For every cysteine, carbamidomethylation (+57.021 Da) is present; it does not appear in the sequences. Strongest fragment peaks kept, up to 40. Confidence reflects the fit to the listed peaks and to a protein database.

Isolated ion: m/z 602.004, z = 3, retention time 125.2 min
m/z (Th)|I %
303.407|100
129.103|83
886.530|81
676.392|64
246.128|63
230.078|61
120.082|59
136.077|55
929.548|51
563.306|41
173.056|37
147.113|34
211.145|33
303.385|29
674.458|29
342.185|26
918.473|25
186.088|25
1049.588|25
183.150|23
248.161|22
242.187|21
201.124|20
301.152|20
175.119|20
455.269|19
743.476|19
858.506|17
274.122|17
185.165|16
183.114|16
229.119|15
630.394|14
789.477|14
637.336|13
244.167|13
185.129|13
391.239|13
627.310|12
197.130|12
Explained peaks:
m/z 129.103: y1-H2O
m/z 886.530: y8
m/z 676.392: y6
m/z 230.078: b3
m/z 136.077: imm Y
m/z 563.306: y5
m/z 173.056: b2
m/z 147.113: y1
m/z 918.473: b9
m/z 1049.588: y9
m/z 248.161: y2
m/z 789.477: y7
m/z 627.310: b7
Suggested sequence: N[+0.9840]GGVGQLKYPLLSDLTK (0.98)
Modified residues: deamidation on N1
Molecular formula: C81H134N20O26
Calculated monoisotopic mass: 1802.9778 Da
Share of listed intensity explained: 44%
Backbone bonds with an ion: 10 of 16
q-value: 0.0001
From protein: Thioredoxin-dependent peroxide reductase, mitochondrial (Prx3, Q9VEJ0)
Precursor neutral mass: 1802.990 Da
Stretches of unproven order: N1-G2, V4-L7, S13-L15

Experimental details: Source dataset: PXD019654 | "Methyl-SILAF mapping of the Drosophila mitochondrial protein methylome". The sample was prepared from Drosophila melanogaster. Protease: trypsin. Acquired with HCD fragmentation.